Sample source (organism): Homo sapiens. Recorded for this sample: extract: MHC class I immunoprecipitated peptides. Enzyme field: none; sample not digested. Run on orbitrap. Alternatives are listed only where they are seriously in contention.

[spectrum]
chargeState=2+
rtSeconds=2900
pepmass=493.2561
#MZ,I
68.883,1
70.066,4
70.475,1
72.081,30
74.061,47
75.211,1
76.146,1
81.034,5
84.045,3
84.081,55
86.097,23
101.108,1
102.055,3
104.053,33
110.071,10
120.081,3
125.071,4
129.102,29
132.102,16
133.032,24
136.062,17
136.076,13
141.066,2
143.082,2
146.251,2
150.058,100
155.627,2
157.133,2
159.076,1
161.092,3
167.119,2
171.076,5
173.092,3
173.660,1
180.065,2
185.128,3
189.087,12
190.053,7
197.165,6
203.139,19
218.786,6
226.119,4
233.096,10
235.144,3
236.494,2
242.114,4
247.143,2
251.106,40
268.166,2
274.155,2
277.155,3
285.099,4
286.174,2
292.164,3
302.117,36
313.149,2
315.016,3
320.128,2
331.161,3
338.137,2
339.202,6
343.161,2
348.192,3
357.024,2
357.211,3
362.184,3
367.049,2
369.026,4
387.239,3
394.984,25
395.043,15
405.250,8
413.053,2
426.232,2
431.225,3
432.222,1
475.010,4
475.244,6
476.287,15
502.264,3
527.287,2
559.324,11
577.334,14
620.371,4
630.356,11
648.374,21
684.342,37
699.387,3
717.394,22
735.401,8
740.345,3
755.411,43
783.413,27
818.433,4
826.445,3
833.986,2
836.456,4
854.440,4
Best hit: KYLATASTM, near certain
Chemical formula: C43H72N10O14S | Monoisotopic mass: 984.4950 Da | Error: +2.7 ppm | Intensity explained: 48% | Bonds covered: 7 of 8 | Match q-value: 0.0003 | From protein: Myelin basic protein (MBP, P02686) | Protein positions: 147-155 | Order taken from the database: K1-Y2
Ions assigned:
- imm(T), 74.061
- imm(K-NH3), 84.081
- imm(L/I), 86.097
- a1, 101.108
- imm(M), 104.053
- imm(Y), 136.076
- y1, 150.058
- y2-H2O, 233.096
- y2, 251.106
- int LAT-H2O, 268.166
- b2-H2O, 274.155
- int LAT, 286.174
- b2, 292.164
- y3-H2O, 320.128
- int ATAS, 331.161
- y3, 338.137
- int YLA, 348.192
- int LATA, 357.211
- b3-H2O, 387.239
- b3, 405.250
- b4, 476.287
- b5-H2O, 559.324
- b5, 577.334
- b6-H2O, 630.356
- b6, 648.374
- b7-H2O, 717.394
- b7, 735.401
- b8-H2O, 818.433
- b8, 836.456